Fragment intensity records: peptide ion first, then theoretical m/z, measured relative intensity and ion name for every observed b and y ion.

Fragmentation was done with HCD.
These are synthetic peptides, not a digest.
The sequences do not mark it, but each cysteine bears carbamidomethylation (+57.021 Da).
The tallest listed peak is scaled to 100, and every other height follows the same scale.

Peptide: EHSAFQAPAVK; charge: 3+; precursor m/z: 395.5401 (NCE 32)
[414.271,100] <y4>
[425.178,51] <b4>
[267.109,44] <b2>
[246.181,44] <y2>
[572.246,43] <b5>
[207.639,37] <y4^2+>
[485.308,35] <y5>
[147.113,34] <y1>
[317.218,27] <y3>
[354.141,24] <b3>
[700.305,12] <b6>
[613.367,3] <y6>
[286.627,3] <b5^2+>
[350.656,1] <b6^2+>
[771.342,1] <b7>
[243.158,1] <y5^2+>

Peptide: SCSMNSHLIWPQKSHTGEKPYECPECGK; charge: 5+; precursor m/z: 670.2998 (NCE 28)
[711.323,100] <y18^3+>
[248.070,89] <b2>
[590.260,68] <y5>
[1139.450,56] <y9>
[1066.480,42] <y18^2+>
[364.165,40] <y3>
[773.349,39] <y19^3+>
[570.228,38] <y9^2+>
[889.877,35] <y15^2+>
[750.291,32] <y6>
[879.333,27] <y7>
[777.832,26] <y13^2+>
[846.361,20] <y14^2+>
[204.134,19] <y2>
[1042.397,17] <y8>
[769.365,17] <b20^3+>
[147.113,16] <y1>
[894.425,16] <y22^3+>
[953.925,15] <y16^2+>
[727.308,13] <y12^2+>
[811.044,13] <y20^3+>
[335.102,13] <b3>
[848.739,13] <y21^3+>
[636.286,11] <y16^3+>
[657.292,10] <b11^2+>
[961.450,10] <y24^3+>
[375.649,9] <y6^2+>
[593.587,9] <y15^3+>
[923.435,9] <y23^3+>
[785.369,8] <b13^2+>
[564.577,8] <y14^3+>
[1030.444,7] <b9>
[493.208,7] <y4>
[402.642,6] <b7^2+>
[1267.545,6] <y10>
[1017.954,5] <y17^2+>
[632.294,5] <b16^3+>

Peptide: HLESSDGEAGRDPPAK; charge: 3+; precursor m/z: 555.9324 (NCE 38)
[412.255,100] <y4>
[251.150,54] <b2>
[627.771,48] <b12^2+>
[315.203,27] <y3>
[147.113,21] <y1>
[676.297,11] <b13^2+>
[406.225,8] <y8^2+>
[380.193,7] <b3>
[811.442,6] <y8>
[669.284,6] <b6>
[726.305,5] <b7>
[760.342,5] <b15^2+>
[740.405,5] <y7>
[708.323,5] <y14^2+>
[218.150,5] <y2>
[855.348,4] <b8>
[997.506,4] <y10>
[467.225,3] <b4>
[643.802,2] <y13^2+>
[499.257,2] <y10^2+>
[570.257,2] <b11^2+>
[554.257,2] <b5>
[1254.535,2] <b12>

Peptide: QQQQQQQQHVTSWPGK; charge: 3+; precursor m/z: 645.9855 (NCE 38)
[301.187,100] <y3>
[204.134,34] <y2>
[147.113,30] <y1>
[257.124,22] <b2>
[675.346,13] <y6>
[385.183,9] <b3>
[574.298,7] <y5>
[774.414,7] <y7>
[487.266,5] <y4>
[911.473,5] <y8>
[513.242,3] <b4>
[584.299,3] <y10^2+>